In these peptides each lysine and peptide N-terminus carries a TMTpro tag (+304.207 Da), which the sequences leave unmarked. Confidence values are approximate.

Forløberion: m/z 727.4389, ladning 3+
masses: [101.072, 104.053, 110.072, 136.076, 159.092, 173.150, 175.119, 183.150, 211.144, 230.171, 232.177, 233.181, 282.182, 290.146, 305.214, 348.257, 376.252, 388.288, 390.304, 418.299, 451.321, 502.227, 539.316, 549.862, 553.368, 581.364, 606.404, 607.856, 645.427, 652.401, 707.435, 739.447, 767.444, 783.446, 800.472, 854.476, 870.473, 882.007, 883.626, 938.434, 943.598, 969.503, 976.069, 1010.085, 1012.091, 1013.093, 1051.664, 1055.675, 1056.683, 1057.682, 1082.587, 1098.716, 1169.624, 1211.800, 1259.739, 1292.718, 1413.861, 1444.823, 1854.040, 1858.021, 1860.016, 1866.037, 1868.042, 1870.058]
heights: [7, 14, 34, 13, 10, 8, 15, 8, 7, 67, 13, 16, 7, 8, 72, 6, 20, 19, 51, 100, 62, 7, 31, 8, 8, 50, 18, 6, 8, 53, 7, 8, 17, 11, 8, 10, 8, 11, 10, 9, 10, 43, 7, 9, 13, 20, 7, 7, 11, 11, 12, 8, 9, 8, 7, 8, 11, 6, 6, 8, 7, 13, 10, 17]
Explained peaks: Imm-Q (101.072) | Imm-Y (136.076) | Imm-W (159.092) | tag ion (305.214) | a1 (390.304) | b1 (418.299) | y1 (451.321) | internal WSDL (502.227) | y4^2+ (549.862) | a2 (553.368) | b2 (581.364) | y5^2+ (606.404) | y7^2+ (707.435) | a3 (739.447) | b3 (767.444) | y8^2+ (800.472) | b4 (854.476) | y9^2+ (882.007) | y2 (883.626) | b5 (969.503) | b6 (1082.587) | y4 (1098.716) | b7 (1169.624) | y5 (1211.800) | y7 (1413.861)
ID: IYWSDLSQKK [secure, 99%]
PTMs: only the fixed ones
Monoisotopic mass: 2179.2823 Da
Error: +5.8 ppm
Intensity explained: 51%
Cleavages seen: 9 of 9
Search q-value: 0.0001
Protein match: Low-density lipoprotein receptor (Ldlr, P35951)
Protein positions: 442-451
Protein's organism: Mus musculus
Precursor neutral mass: 2179.295 Da
Stretches of unproven order: none

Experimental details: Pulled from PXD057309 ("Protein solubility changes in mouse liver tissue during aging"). The sample material stems from Mus musculus. The study examines how protein solubility changes in mouse liver with age, profiling soluble and insoluble (insolubilome) protein fractions. Liver tissue fractions from mice of different ages were TMT 18-plex labelled, pooled and fractionated, so each run holds all conditions. Sample conditions: run type: fraction series; material: liver; fraction: 15. Protease used: trypsin. How were the spectra acquired? On Orbitrap Exploris 480, using HCD.